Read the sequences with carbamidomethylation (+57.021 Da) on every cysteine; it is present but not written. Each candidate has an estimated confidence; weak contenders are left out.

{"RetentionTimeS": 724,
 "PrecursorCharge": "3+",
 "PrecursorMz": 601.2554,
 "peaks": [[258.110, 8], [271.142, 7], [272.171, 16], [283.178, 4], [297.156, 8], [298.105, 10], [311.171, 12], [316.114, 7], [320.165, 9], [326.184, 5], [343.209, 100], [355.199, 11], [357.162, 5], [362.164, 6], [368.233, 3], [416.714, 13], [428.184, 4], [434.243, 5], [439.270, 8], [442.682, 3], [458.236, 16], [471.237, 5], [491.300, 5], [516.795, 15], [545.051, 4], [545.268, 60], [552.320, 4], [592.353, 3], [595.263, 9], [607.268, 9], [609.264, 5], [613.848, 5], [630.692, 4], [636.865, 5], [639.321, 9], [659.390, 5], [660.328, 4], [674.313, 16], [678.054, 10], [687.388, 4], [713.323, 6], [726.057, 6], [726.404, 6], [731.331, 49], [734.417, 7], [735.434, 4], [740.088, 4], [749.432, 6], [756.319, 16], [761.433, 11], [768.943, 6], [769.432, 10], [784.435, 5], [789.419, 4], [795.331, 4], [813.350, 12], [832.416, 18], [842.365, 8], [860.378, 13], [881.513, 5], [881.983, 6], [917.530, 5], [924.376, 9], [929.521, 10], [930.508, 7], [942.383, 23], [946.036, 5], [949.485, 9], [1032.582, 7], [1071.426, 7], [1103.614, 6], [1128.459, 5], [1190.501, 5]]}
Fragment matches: 343.209 = y3; 458.236 = y4; 545.268 = y5; 674.313 = y6; 731.331 = y7; 860.378 = y8; 756.319 = b6; 942.383 = b8; 1071.426 = b9; 326.184 = y3-NH3; 713.323 = y7-H2O; 357.162 = y7-H2O++; 842.365 = y8-H2O; 609.264 = b5-H2O; 795.331 = b7-H2O; 924.376 = b8-H2O; 298.105 = internal EGE-H2O; 316.114 = internal EGE
Top hit: DGYKYEGEEGESDPAR (99%)
Mass error: +0.3 ppm; Matched intensity: 48%; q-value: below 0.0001; Source protein: 1,4-dihydroxy-2-naphthoyl-CoA synthase (menB, Q1D7L6); Position in protein: 98-113; Order taken from the database: D1-E6, G7-E8, P14-R16

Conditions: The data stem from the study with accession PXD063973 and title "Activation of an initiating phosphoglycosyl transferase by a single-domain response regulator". Species: Myxococcus xanthus DK 1622. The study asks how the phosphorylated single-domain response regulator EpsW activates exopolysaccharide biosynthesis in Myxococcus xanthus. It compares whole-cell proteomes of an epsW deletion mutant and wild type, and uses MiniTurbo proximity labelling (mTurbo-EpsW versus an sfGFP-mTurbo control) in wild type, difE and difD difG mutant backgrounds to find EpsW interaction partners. Sample details: strain: DK1622 background; material: cells. Digest: trypsin. Instrument = Orbitrap Exploris 480; fragmentation = HCD.